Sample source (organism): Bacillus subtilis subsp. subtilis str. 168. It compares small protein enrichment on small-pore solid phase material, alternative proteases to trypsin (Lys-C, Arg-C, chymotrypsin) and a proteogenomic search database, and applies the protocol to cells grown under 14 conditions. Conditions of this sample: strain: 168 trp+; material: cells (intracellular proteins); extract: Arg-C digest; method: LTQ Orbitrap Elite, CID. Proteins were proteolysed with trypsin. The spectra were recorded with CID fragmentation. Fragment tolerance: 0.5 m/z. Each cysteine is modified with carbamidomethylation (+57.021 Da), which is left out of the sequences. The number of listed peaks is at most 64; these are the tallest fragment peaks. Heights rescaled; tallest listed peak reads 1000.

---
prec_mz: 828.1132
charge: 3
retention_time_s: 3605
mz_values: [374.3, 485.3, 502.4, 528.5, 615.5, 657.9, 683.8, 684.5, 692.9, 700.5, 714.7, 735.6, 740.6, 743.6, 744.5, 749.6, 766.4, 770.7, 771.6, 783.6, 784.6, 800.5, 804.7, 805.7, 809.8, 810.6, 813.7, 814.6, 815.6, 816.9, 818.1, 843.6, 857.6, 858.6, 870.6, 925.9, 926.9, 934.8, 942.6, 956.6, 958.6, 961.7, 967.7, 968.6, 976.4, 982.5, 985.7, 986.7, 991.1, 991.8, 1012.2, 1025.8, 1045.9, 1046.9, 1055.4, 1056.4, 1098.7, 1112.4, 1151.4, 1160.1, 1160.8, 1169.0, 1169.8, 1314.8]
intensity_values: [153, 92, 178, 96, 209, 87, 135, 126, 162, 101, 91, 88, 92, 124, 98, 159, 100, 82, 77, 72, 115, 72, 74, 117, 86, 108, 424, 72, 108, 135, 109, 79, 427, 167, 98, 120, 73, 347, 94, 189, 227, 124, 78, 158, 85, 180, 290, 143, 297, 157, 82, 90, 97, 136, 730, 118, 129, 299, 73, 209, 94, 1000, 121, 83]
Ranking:
- VLSKEGAEQIISEIQNQLQNLK [high, 99%]
PTMs: none
Chemical formula: C107H184N30O37
Mass error: -10.5 ppm
Matched intensity: 60%
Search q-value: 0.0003
Taxon: Bacillus subtilis
Measured neutral mass: 2481.318 Da
Peptide ends: one end was not made by the enzyme
Residues whose order the peaks leave open: V1-Q9, S12-E13
Assignments:
374.3 y3
502.4 y4
528.5 b10++
615.5 y5
657.9 y11++
692.9 b13++
714.7 y12++
740.6 b14-H2O++
743.6 y6
749.6 b14++
804.7 b15-H2O++
813.7 b15++
857.6 y7
858.6 y7 isotope
870.6 b16++
934.8 b17++
942.6 b9
967.7 y8-H2O
968.6 y8-NH3
985.7 y8
986.7 y8 isotope
991.1 b18++
1055.4 b19++
1098.7 y9
1112.4 b20++
1169.0 b21++
1314.8 y11